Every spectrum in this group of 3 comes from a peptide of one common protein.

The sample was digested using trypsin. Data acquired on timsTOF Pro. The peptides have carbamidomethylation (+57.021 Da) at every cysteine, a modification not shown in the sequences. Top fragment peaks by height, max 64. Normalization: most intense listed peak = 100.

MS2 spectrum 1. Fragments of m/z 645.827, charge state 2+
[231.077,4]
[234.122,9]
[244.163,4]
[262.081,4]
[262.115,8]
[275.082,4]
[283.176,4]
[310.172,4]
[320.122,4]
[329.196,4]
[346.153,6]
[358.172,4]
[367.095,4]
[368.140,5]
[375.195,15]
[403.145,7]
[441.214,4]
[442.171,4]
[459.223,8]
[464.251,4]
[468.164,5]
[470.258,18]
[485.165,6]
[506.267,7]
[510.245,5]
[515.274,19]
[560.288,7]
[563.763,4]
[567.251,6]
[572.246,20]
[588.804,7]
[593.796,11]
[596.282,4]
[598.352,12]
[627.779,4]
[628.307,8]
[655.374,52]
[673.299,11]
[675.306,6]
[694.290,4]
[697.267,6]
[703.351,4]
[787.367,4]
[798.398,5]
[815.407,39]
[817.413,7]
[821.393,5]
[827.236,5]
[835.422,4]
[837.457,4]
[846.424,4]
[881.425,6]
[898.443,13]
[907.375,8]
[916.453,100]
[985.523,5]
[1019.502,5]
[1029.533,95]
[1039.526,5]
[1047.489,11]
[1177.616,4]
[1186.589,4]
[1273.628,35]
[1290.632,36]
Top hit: NFLTCGKPEPK
Assignment confidence: 0.99
Peak labels:
244.163: y2
470.258: y4
598.352: y5
655.374: y6
815.407: y7
916.453: y8
1029.533: y9
515.274: y9^2+
588.804: y10^2+
262.115: b2
375.195: b3
821.393: b7
1047.489: b9
898.443: y8-H2O
506.267: y9-H2O^2+
358.172: b3-NH3
459.223: b4-NH3
563.763: b10-H2O^2+
234.122: a2
283.176: internal-GKP
346.153: internal-CGK

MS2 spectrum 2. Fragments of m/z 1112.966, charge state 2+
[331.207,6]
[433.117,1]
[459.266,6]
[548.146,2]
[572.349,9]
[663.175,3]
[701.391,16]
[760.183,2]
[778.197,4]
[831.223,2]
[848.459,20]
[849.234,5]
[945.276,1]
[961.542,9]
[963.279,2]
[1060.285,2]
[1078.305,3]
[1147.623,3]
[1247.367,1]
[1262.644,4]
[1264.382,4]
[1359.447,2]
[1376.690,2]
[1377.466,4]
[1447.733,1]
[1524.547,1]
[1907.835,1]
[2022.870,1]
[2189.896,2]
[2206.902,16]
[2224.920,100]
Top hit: DSDDDDDANDWLFELQGVR
Assignment confidence: 0.99
Peak labels:
331.207: y3
459.266: y4
572.349: y5
701.391: y6
848.459: y7
961.542: y8
1147.623: y9
1262.644: y10
1376.690: y11
1447.733: y12
1907.835: y16
2022.870: y17
433.117: b4
548.146: b5
663.175: b6
778.197: b7
849.234: b8
963.279: b9
1078.305: b10
1264.382: b11
1377.466: b12
1524.547: b13
760.183: b7-H2O
831.223: b8-H2O
1060.285: b10-H2O
1247.367: b11-NH3
1359.447: b12-H2O
2224.920: parent

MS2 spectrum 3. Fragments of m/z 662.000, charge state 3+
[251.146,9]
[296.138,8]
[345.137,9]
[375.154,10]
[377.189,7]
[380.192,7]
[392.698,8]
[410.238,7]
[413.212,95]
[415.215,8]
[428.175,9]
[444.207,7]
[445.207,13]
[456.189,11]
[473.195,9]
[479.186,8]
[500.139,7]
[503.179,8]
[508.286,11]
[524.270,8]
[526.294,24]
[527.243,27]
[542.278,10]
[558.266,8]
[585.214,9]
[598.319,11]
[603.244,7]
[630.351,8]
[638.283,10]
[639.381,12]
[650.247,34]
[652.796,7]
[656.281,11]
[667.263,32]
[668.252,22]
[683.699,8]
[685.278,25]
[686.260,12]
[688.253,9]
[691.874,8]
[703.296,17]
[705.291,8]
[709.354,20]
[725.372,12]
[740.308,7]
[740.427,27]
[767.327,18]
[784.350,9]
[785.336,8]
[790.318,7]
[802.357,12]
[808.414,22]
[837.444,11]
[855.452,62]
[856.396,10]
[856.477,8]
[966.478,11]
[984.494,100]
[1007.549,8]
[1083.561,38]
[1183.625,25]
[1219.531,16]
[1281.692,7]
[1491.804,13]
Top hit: EQTDQTVVVEDTIIHEK
Assignment confidence: 0.99
Peak labels:
413.212: y3
526.294: y4
639.381: y5
740.427: y6
855.452: y7
984.494: y8
1083.561: y9
542.278: y9^2+
1281.692: y11
691.874: y12^2+
703.296: b6
802.357: b7
508.286: y4-H2O
837.444: y7-H2O
966.478: y8-H2O
585.214: b5-NH3
685.278: b6-H2O
686.260: b6-NH3
784.350: b7-H2O
785.336: b7-NH3
251.146: internal-IH
345.137: internal-QTD
380.192: internal-IHE
444.207: internal-DQTV
473.195: internal-QTDQ

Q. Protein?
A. trypsin (LOC113057136, A0A6P6L670, Carassius auratus).

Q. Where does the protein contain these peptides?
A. DSDDDDDANDWLFELQGVR (95-113), NFLTCGKPEPK (374-384), EQTDQTVVVEDTIIHEK (458-474).

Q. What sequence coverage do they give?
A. The sequence coverage is 47 of 634 residues, equal to 7%.